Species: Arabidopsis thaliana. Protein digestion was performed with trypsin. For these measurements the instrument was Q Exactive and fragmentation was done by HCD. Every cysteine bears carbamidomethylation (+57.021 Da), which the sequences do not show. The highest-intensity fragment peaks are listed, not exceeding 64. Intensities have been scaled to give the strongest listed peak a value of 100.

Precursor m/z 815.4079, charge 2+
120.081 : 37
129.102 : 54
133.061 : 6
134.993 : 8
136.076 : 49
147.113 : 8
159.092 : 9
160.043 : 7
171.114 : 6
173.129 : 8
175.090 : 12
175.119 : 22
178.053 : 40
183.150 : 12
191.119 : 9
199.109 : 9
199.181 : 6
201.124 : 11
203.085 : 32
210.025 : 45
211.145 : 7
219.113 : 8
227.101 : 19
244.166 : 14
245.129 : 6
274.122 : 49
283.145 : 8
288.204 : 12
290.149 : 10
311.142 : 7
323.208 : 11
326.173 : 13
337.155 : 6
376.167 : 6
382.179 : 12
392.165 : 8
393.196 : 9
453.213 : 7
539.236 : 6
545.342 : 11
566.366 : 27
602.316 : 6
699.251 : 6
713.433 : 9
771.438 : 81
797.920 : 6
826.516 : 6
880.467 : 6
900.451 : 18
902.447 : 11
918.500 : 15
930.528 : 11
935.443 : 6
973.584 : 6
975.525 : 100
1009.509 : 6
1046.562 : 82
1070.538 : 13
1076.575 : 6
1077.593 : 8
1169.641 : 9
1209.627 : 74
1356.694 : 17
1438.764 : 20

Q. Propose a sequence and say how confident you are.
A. MAAFYAGFPETVAVR
Confidence in the match: 0.99

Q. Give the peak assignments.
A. imm F = 120.081 | imm Y = 136.076 | int VA = 171.114 | int TV-CO = 173.129 | a2 = 175.090 | y1 = 175.119 | int AF-CO = 191.119 | int PE-CO = 199.109 | int TV = 201.124 | b2 = 203.085 | int AF = 219.113 | int PE = 227.101 | int FP = 245.129 | b3 = 274.122 | int FY-CO = 283.145 | int AAF = 290.149 | int FY = 311.142 | int AFY = 382.179 | int AAFY = 453.213 | y5 = 545.342 | y7 = 771.438 | y8 = 918.500 | y9 = 975.525 | y10 = 1046.562 | y11 = 1209.627 | y12 = 1356.694

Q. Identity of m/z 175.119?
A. The peak at m/z 175.119 is the ion y1, which here means the last residue (R), charge 1+.